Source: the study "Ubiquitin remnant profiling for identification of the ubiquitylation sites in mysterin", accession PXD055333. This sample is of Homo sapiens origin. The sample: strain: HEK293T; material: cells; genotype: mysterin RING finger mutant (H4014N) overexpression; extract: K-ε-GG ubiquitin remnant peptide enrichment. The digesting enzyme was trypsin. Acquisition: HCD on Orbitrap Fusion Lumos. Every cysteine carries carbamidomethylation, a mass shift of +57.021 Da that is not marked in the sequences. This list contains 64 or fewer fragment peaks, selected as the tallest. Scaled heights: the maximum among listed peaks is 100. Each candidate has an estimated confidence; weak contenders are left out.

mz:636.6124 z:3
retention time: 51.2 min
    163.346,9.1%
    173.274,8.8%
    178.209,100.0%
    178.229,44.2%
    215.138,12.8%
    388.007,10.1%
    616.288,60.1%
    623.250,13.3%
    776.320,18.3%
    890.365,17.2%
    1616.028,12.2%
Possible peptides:
* EIMK(gg)LCENCPSCPR (possible)
Annotation:
| m/z | ion |
|---|---|
| 215.138 | a2+ |
| 616.288 | y5+ |
| 776.320 | y6+ |
| 890.365 | y7+ |